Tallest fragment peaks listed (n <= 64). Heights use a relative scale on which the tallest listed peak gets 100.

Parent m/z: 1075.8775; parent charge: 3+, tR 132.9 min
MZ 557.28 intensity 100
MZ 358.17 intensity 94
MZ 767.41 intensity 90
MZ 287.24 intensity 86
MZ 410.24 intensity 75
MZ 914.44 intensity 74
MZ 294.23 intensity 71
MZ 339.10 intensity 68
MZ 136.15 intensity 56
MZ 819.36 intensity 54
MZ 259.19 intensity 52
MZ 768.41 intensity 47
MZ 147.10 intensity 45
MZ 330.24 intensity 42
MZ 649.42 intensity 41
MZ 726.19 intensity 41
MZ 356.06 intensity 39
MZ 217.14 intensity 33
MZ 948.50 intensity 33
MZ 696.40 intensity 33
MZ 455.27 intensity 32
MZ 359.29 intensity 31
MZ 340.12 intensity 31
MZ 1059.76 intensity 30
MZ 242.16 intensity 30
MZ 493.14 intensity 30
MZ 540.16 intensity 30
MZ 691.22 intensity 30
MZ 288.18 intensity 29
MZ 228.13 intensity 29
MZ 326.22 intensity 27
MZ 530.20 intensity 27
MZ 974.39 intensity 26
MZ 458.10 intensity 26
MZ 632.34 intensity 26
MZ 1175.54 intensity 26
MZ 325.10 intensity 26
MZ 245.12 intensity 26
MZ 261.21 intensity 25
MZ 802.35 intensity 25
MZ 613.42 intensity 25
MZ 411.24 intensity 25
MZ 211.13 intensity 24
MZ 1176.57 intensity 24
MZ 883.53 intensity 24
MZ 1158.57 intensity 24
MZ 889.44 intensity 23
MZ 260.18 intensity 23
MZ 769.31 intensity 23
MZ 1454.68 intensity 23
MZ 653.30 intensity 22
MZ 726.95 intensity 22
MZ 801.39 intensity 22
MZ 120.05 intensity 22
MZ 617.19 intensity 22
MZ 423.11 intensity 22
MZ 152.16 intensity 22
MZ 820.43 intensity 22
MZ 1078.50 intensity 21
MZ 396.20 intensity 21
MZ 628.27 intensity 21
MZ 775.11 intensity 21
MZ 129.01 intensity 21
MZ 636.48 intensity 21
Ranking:
1. (+26)-LFAPLQAM(ox)PFIDGTEVDYVQEGLNQLFK | 90%
Modifications: an acetaldehyde adduct on the N-terminus and oxidation on M8
Calculated mass: 3224.6104 Da
Precursor mass error: +0.1 ppm
Backbone bonds with an ion: 14 of 27
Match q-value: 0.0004
Order not fixed by the main ion series: L1-F2, L5-Q6, P9-F10, D12-Y18, V19-Q20, G22-L23, N24-L26
Peak assignments: 358.17 (b3), 767.41 (b7), 287.24 (b2), 410.24 (y7 2+), 914.44 (b8), 294.23 (y2), 136.15 (imm(Y)), 819.36 (y7), 259.19 (a2), 768.41 (b7 isotope), 147.10 (y1), 330.24 (a3), 649.42 (y5), 948.50 (y8), 696.40 (b6), 455.27 (b4), 359.29 (b3 isotope), 228.13 (b4 2+), 632.34 (y5-NH3), 1175.54 (y10), 325.10 (y5 2+), 802.35 (y7-NH3), 1176.57 (y10 isotope), 1158.57 (b10), 801.39 (y7-H2O), 120.05 (imm(F)), 820.43 (y7 isotope), 129.01 (y1-H2O), 636.48 (b11 2+)

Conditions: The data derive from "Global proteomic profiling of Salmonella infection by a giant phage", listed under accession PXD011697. Digestion enzyme: trypsin. Recorded on Orbitrap Fusion Lumos. Expect fragment mass errors of up to 0.5 m/z.